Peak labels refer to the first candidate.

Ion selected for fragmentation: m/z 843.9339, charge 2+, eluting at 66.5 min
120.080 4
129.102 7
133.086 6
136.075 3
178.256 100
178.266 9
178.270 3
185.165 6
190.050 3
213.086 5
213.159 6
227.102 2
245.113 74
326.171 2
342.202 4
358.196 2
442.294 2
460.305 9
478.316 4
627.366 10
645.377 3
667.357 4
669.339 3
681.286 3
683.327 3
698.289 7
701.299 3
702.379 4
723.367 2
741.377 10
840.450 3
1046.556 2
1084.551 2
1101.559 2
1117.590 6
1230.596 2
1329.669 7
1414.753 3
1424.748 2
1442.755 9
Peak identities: y2 (245.113), y3 (358.196), y10 (1084.551), b2 (213.159), b3 (342.202), b6 (702.379), b9 (1046.556), b10 (1117.590), b12 (1329.669), b13 (1442.755), y2-H2O (227.102), b13-H2O (1424.748), a2 (185.165), a13 (1414.753), int. PDL (326.171), imm F (120.080)
Peptide: VLEFNVKTDAPDLPE
Match probability: 0.99
Chemical formula: C76H119N17O26; Monoisotopic mass: 1685.8512 Da; Mass error: +1.2 ppm; Bond coverage: 8 of 14; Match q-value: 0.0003

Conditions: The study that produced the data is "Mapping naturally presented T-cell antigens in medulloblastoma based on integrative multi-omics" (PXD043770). Sample origin: Homo sapiens. Recorded for this sample: material: brain tumor tissue; clinical group: medulloblastoma; extract: HLA class II immunoprecipitation (Tü39 and L243). The workflow contained no protease digestion step. Data were collected with HCD fragmentation on Orbitrap Fusion Lumos.